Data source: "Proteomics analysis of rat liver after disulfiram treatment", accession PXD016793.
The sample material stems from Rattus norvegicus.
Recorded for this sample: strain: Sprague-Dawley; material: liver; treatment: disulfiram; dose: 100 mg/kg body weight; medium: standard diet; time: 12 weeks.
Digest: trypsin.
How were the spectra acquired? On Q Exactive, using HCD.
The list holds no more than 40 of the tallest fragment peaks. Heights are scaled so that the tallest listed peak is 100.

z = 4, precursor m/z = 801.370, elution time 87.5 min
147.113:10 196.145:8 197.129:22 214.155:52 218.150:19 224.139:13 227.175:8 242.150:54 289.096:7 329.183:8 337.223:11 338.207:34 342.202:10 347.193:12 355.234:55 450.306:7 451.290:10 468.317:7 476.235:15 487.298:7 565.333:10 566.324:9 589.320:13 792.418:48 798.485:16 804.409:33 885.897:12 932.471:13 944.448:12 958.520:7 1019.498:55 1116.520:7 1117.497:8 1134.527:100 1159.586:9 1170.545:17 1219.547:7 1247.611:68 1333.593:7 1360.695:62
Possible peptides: {"LYHISPADSGEYVC(cam)QVAGSSHPEHEASFK": "weak, 60%", "another sequence or form": "weak, 40%"}
Neutral mass: 3201.451 Da
Peak assignments:
147.113 10 y1
196.145 8 ?
197.129 22 ?
214.155 52 ?
218.150 19 ?
224.139 13 ?
227.175 8 ?
242.150 54 ?
289.096 7 ?
329.183 8 ?
337.223 11 ?
338.207 34 ?
342.202 10 ?
347.193 12 b6-H2O++
355.234 55 ?
450.306 7 ?
451.290 10 ?
468.317 7 ?
476.235 15 ?
487.298 7 ?
565.333 10 ?
566.324 9 ?
589.320 13 ?
792.418 48 ?
798.485 16 ?
804.409 33 ?
885.897 12 y16++
932.471 13 ?
944.448 12 y8
958.520 7 ?
1019.498 55 ?
1116.520 7 ?
1117.497 8 ?
1134.527 100 ?
1159.586 9 ?
1170.545 17 b11
1219.547 7 ?
1247.611 68 ?
1333.593 7 ?
1360.695 62 ?
Likely co-fragmented peptide: QLLLDSQSQLEEAK/2 at m/z 801.42, with 218.150 is y2, 242.150 is b2, 355.234 is b3, 468.317 is b4, 476.235 is y4, 589.320 is y5, 804.409 is y7, 932.471 is y8, 1019.498 is y9, 1134.527 is y10, 1247.611 is y11, 1360.695 is y12